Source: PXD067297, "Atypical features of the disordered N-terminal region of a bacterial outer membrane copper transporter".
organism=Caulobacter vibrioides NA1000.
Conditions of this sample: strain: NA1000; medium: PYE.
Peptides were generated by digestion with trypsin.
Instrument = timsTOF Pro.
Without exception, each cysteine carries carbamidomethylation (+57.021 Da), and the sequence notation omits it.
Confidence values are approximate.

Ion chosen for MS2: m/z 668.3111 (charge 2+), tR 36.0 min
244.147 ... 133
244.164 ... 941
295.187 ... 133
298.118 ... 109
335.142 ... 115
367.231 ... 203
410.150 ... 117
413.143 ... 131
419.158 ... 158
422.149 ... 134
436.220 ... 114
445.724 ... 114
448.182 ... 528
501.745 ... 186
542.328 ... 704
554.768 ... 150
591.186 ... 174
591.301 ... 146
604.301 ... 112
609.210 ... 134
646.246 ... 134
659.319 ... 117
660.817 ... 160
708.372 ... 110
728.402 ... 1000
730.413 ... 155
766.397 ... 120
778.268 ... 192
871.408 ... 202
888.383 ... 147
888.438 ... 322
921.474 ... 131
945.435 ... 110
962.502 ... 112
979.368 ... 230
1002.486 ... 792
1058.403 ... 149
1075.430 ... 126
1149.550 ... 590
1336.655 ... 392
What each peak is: {"y2 +PK": 244.164, "y5 +GQL": 542.328, "y6 +W": 728.402, "y7 +C": 888.438, "y8 +N": 1002.486, "y8++": 501.745, "y9 +F": 1149.550, "b4": 448.182, "b8": 979.368, "y7-NH3": 871.408, "b5-NH3": 591.186, "b9-NH3": 1075.430, "internal FNC": 422.149}
Sequences that fit:
1. GEFNCWGQLPK, probability 0.99
Modified residues: only the fixed ones | Theoretical neutral mass: 1334.6078 Da | Bond coverage: 7 of 10 | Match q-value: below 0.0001 | Neutral mass: 1334.608 Da